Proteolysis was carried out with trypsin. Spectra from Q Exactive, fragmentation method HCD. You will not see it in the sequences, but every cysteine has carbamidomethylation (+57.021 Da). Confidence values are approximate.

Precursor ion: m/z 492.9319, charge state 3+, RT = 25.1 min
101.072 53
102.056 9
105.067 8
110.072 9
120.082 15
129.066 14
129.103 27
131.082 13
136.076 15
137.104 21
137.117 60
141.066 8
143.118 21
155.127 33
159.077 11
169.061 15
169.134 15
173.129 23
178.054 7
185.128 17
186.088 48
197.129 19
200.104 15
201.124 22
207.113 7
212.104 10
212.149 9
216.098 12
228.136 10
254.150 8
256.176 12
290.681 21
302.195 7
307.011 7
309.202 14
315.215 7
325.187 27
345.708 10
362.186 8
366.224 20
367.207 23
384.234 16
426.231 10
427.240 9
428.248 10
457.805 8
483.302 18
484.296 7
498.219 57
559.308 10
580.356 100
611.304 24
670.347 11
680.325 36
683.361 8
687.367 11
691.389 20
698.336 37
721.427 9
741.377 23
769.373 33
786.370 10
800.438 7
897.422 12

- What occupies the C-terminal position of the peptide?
  The residue is lysine (K).

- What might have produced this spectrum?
  SR[+10.0083]EDLSAQPVQTK[+8.0142]
Chance of being right: 99%

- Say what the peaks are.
  101.072 = imm. Q; 102.056 = imm. E; 131.082 = int. SA-28; 137.117 = y1-18; 141.066 = int. SA-18; 155.127 = y1; 159.077 = int. SA; 169.134 = int. PV-28; 173.129 = int. LS-28; 197.129 = int. PV; 200.104 = int. AQ; 201.124 = int. LS; 228.136 = int. VQ; 254.150 = b2; 256.176 = y2; 290.681 = y5^2+; 325.187 = int. QPV; 345.708 = y6-18^2+; 366.224 = y3-18; 367.207 = y3-17; 384.234 = y3; 483.302 = y4; 498.219 = b4; 580.356 = y5; 611.304 = b5; 680.325 = b6-18; 691.389 = y6-17; 698.336 = b6; 741.377 = a7; 769.373 = b7

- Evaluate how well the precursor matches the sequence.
  Calculated m/z 492.9306 implies an error of +2.7 ppm.

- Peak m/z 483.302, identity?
  m/z 483.302, ion y4, the last 4 residues (VQTK), charge 1+.

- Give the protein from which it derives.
  Tight junction protein 1 (TJP1, Q07157, Homo sapiens), residues 617 to 629.